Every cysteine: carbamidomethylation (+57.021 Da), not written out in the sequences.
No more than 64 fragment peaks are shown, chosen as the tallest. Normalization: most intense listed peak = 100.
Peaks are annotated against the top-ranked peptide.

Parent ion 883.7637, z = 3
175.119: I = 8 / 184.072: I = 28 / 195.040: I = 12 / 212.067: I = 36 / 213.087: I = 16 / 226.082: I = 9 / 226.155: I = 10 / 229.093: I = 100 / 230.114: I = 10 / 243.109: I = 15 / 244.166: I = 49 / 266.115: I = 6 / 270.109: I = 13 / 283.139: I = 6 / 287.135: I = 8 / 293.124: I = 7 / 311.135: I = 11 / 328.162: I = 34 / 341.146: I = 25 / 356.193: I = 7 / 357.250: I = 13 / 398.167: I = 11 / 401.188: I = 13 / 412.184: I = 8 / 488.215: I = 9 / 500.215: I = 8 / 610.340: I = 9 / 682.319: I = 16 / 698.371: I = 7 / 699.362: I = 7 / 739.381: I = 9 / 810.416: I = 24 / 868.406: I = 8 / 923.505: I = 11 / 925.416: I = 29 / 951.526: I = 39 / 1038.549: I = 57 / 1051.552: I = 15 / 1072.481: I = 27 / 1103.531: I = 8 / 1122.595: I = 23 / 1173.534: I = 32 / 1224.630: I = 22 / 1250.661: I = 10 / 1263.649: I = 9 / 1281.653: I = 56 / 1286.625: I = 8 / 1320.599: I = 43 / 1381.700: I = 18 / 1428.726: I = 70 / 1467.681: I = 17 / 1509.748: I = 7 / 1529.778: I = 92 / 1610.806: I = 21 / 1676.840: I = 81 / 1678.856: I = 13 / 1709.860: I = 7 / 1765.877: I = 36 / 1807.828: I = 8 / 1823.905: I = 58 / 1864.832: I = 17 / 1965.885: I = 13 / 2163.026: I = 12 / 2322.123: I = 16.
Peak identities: 244.17 -> y2, 357.25 -> y3, 698.37 -> y6, 951.53 -> y8, 1038.55 -> y9, 1224.63 -> y10, 1281.65 -> y11, 1428.73 -> y12, 1529.78 -> y13, 1676.84 -> y14, 1823.91 -> y15, 2322.12 -> y20, 229.09 -> b2, 328.16 -> b3, 226.16 -> y2-H2O, 1263.65 -> y11-H2O, 212.07 -> b2-NH3, 311.14 -> b3-NH3, 412.18 -> b4-NH3, 213.09 -> internal PD, 270.11 -> internal GPD, 341.15 -> internal PDQ, 398.17 -> internal GPDQ, 488.22 -> internal PDQF
Rank 1: NNVTGPDQFFTFGWSPRPEN[Deamidated]LPK
ID confidence: good, 95%
PTMs: deamidation on N20
Chemical formula: C122H173N31O36
Calculated mass: 2648.2660 Da
Mass error: +1.3 ppm
Share of listed intensity explained: 59%
Bond coverage: 13 of 22
From protein: Phosphodiesterase (g.31097, A0A1B6GPX3)
Order not shown by the fragments: T4-Q8, P16-R17, P18-N20, P22-K23

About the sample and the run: Recorded for this sample: organism: Cuerna striata; material: spermatostyles (pooled from several males); extract: SDS-PAGE gel slice, in-gel tryptic digest; fraction: gel slice 2. The protease here was trypsin. Data were collected on Orbitrap Fusion Lumos.